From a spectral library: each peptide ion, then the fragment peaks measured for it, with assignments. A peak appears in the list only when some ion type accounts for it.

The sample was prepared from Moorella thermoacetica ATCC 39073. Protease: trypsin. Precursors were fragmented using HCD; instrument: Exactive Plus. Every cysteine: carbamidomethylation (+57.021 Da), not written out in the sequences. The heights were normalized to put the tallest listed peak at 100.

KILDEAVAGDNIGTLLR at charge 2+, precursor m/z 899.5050
143.118 8 internal-AV-CO
158.092 8 y1-NH3
171.112 12 internal-AV
175.119 54 y1
197.128 10 internal-TL-H2O
199.181 9 internal-IL-CO
200.140 9 internal-NI-CO
201.123 13 internal-LD-CO
214.191 8 a2
215.139 6 internal-TL
224.176 6 b2-H2O
227.176 7 internal-IL
228.134 8 internal-NI
229.117 12 internal-LD
242.149 8 internal-AVA
242.186 13 b2
244.093 8 internal-AGD
288.203 7 y2
316.114 10 internal-DEA
337.260 6 b3-H2O
355.270 13 b3
358.162 8 internal-LDE
429.198 14 internal-LDEA
470.297 23 b4
559.357 16 y5
599.338 10 b5
642.380 10 a6
670.382 17 b6
741.452 10 a7
769.448 26 b7
786.491 36 y7
840.492 11 b8
890.507 13 parent-H2O^2+
890.986 8 parent-NH3^2+
958.531 66 y9
1012.530 8 b10
1029.569 100 y10
1128.638 50 y11
1199.677 35 y12
1310.707 7 y13-H2O
1328.722 31 y13
1443.739 31 y14
1556.826 46 y15
1669.916 8 y16
Probability correct: 0.99

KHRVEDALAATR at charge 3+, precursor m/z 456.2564
102.055 4 imm(E)
110.072 11 imm(H)
112.087 4 imm(R-NH3)
157.134 4 internal-AL-CO
158.093 6 y1-NH3
175.119 27 y1
185.129 3 internal-AL
259.140 7 y2-NH3
276.167 6 y2
294.168 3 internal-HR
325.688 4 b5^2+
330.177 5 y3-NH3
347.204 21 y3
357.214 4 internal-LAAT
374.691 15 b6-NH3^2+
383.203 8 b6^2+
401.212 4 y4-NH3
410.209 7 b7-NH3^2+
418.241 64 y4
418.722 13 b7^2+
450.249 10 parent-H2O^3+
450.581 12 parent-NH3^3+
475.266 8 b8^2+
510.783 4 b9^2+
522.278 3 internal-HRVE
531.325 18 y5
551.306 18 y10^2+
602.362 22 y6
610.828 6 y11-H2O^2+
611.322 8 y11-NH3^2+
619.833 100 y11^2+
717.391 6 y7
748.373 5 b6-NH3
765.399 6 b6
819.414 6 b7-NH3
836.435 10 b7
846.430 4 y8
945.502 7 y9
Probability correct: 0.99

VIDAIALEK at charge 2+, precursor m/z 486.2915
72.081 39 imm(V)
84.045 9 imm(E-H2O)
84.081 19 imm(K-NH3)
86.097 100 imm(L/I)
88.039 2 imm(D)
102.055 8 imm(E)
129.102 21 y1-H2O
130.086 7 y1-NH3
147.112 11 y1
157.133 5 internal-AI-CO
159.075 2 internal-DA-CO
185.128 4 internal-AI
185.164 29 a2
187.071 1 internal-DA
213.159 5 b2
215.138 2 internal-LE-CO
243.132 2 internal-LE
258.144 2 y2-H2O
276.153 2 y2
300.154 2 internal-IDA
389.239 2 y3
460.276 2 y4
573.357 1 y5
759.421 8 y7
Probability correct: 0.99

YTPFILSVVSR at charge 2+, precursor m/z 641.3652
112.086 4 imm(R-NH3)
120.080 74 imm(F)
136.075 76 imm(Y)
158.091 8 y1-NH3
169.095 7 internal-SV-H2O
171.112 15 internal-TP-CO
173.127 13 internal-LS-CO
175.118 67 y1
181.095 3 internal-TP-H2O
183.112 7 internal-LS-H2O
187.106 4 internal-SV
199.106 10 internal-TP
199.178 7 internal-IL-CO
201.123 15 internal-LS
217.133 74 internal-PF-CO
227.174 7 internal-IL
233.162 8 internal-FI-CO
237.122 45 a2
245.127 100 internal-PF
247.107 3 b2-H2O
261.158 7 internal-FI
262.149 3 y2
265.117 25 b2
358.210 45 internal-PFI
361.216 7 y3
460.283 9 y4
471.296 5 internal-PFIL
509.307 37 y9^2+
547.318 68 y5
660.401 92 y6
773.484 84 y7
920.553 39 y8
1017.605 71 y9
Probability correct: 0.99

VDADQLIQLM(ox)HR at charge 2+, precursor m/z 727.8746
101.071 21 imm(Q)
110.072 35 imm(H)
112.087 7 imm(R-NH3)
158.092 7 y1-NH3
159.076 10 internal-DA-CO
175.119 74 y1
187.071 24 internal-DA
187.108 18 a2
215.102 71 b2
242.149 15 internal-QL
244.093 34 internal-DQ
258.144 8 a3
286.139 22 b3
302.098 21 internal-DAD
312.178 35 y2
315.130 26 internal-ADQ
355.234 7 internal-QLI
357.176 13 internal-DQL
395.215 21 y3-CH4SO
401.165 30 b4
428.213 15 internal-ADQL
430.155 28 internal-DADQ
459.212 35 y3
508.299 22 y4-CH4SO
511.213 9 b5-H2O
512.193 8 b5-NH3
519.283 16 y8-NH3^2+
527.796 10 y8^2+
529.223 21 b5
572.296 41 y4
585.307 10 y9^2+
614.311 9 a6
620.827 19 y10^2+
624.297 8 b6-H2O
625.287 7 b6-NH3
636.357 60 y5-CH4SO
642.309 28 b6
646.341 8 y11-CH4SO^2+
678.342 10 y11^2+
683.330 11 y5-NH3
695.876 14 parent-CH4SO^2+
700.355 100 y5
719.366 8 parent-NH3^2+
749.441 78 y6-CH4SO
796.414 6 y6-NH3
813.441 95 y6
862.525 40 y7-CH4SO
926.525 45 y7
990.581 20 y8-CH4SO
1037.559 8 y8-NH3
1054.585 15 y8
1105.608 10 y9-CH4SO
1169.610 10 y9
Probability correct: 0.99